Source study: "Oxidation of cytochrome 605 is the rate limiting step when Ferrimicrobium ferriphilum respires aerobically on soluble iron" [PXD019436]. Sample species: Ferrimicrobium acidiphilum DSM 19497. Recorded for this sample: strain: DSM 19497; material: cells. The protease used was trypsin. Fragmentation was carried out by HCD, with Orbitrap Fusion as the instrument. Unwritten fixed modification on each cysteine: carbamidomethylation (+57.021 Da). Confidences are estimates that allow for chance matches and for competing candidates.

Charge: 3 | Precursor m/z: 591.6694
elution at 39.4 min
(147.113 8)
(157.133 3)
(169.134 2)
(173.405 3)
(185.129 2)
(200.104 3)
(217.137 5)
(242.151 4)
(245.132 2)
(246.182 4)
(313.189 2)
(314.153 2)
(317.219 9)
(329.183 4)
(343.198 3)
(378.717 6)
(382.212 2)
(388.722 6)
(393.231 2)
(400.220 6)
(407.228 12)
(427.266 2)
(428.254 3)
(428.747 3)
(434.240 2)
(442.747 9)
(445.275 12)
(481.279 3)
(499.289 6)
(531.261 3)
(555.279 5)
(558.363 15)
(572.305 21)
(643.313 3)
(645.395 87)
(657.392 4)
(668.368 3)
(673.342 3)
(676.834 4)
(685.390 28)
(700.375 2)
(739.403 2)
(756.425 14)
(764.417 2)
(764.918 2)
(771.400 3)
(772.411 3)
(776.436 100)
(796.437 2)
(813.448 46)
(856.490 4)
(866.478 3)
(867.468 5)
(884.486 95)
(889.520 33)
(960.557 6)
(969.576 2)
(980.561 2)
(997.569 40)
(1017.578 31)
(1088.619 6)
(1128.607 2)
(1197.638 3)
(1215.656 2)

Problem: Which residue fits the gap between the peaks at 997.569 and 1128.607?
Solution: The gap comes to 131.038. The residue that fits is methionine (M), residue mass 131.040.

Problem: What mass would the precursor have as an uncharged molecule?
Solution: 1771.986 Da, the result of (m/z minus 1.00728) times 3.

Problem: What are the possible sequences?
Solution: KLDSQLAGALMSIQAVK
Conf.: 99%

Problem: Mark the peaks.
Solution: 147.11 y1; 246.18 y2; 317.22 y3; 445.28 y4; 558.36 y5; 645.40 y6; 776.44 y7; 388.72 y7^2; 889.52 y8; 960.56 y9; 1017.58 y10; 1088.62 y11; 572.31 b5; 685.39 b6; 343.20 b6^2; 756.43 b7; 378.72 b7^2; 813.45 b8; 407.23 b8^2; 884.49 b9; 442.75 b9^2; 997.57 b10; 499.29 b10^2; 1128.61 b11; 764.42 b15^2; 427.27 y4-18; 428.25 y4-17; 555.28 b5-17; 668.37 b6-17; 739.40 b7-17; 866.48 b9-18; 1197.64 b12-18; 657.39 a6; 856.49 a9; 969.58 a10; 157.13 internal-LA-28; 185.13 internal-LA; 200.10 internal-QA; 217.14 internal-LM-28; 242.15 internal-QL; 245.13 internal-LM; 313.19 internal-QLA; 329.18 internal-SQL; 400.22 internal-SQLA; 764.92 b15^2 isotope

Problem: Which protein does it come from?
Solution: Chorismate synthase (aroC, A0A0D8FU65), residues 235 to 251.

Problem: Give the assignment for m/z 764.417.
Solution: Peak m/z 764.417 -> b15^2: the first 15 residues (KLDSQLAGALMSIQA), charge 2+.